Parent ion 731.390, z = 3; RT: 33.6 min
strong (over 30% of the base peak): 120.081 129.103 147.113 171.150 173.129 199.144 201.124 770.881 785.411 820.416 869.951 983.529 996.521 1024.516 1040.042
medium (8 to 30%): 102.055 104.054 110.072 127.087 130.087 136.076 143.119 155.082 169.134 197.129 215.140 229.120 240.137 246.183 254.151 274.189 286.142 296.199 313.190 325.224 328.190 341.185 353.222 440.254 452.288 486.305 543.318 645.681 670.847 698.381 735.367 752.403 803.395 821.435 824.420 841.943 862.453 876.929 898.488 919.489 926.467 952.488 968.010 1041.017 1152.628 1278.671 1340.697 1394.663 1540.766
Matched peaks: 102.06 is imm(E), 104.05 is imm(M), 120.08 is imm(F), 127.09 is int. GP-CO, 129.10 is y1-H2O, 130.09 is y1-NH3, 147.11 is y1, 155.08 is int. GP, 169.13 is int. PV-CO, 171.15 is int. VV-CO, 173.13 is y3^2, 197.13 is int. PV, 199.14 is int. VV, 201.12 is b2, 229.12 is int. EV, 240.14 is b3-H2O, 246.18 is y2, 254.15 is int. GPV, 296.20 is int. PVV, 328.19 is int. EVV, 341.19 is int. SGPV, 353.22 is int. GPVV, 645.68 is y18^3, 670.85 is y12^2, 735.37 is y13^2, 752.40 is y6, 770.88 is y14^2, 820.42 is y15^2, 862.45 is y7-H2O, 869.95 is y16^2, 919.49 is y17^2, 968.01 is y18^2, 996.52 is y19^2, 1024.52 is y9, 1040.04 is y20^2, 1152.63 is y10, 1340.70 is y12, 1540.77 is y14
Sequences that fit:
1. ISGPVVVAEGMKGSQMFEVVK | 99%
Molecular formula: C97H162N24O29S2
Cleavages seen: 15 of 20
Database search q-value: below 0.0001
From protein: A-type ATP synthase subunit A (atpA, Q6LYE7)
Location: 9-29
Taxon: Methanococcus maripaludis
Residues the ladder does not order: G10-M11, G13-Q15, M16-E18

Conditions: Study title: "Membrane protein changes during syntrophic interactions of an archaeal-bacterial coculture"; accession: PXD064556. Species in the dataset: Nitratidesulfovibrio vulgaris str. Hildenborough and Methanococcus maripaludis S2. Enzyme: trypsin. Instrument: Orbitrap Exploris 480 (fragmentation by HCD).